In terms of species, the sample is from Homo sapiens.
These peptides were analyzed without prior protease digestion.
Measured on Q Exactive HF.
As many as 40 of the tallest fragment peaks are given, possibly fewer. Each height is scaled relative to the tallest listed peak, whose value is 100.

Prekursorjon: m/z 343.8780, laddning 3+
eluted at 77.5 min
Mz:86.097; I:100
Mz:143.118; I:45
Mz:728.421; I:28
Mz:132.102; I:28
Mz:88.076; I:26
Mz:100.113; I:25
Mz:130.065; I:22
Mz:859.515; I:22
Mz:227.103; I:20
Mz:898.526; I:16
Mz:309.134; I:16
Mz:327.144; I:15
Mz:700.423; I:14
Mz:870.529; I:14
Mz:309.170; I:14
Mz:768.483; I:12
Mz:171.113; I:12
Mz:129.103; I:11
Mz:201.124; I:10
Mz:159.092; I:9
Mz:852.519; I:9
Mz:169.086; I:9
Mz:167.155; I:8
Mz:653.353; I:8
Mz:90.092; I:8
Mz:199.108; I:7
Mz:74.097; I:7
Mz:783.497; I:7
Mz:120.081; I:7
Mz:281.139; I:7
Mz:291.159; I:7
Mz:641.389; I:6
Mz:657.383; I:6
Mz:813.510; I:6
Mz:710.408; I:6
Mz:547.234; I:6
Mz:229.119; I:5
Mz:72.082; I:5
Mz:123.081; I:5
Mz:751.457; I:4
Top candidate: GLAKRVWSL - medium, 80%
Identified fragments: y(1) 132.102; y(7) 859.515; b(2) 171.113; b(8) 898.526; y(2)-H2O 201.124; a(2) 143.118; a(8) 870.529; imm. V 72.082; imm. L/I 86.097; imm. W 159.092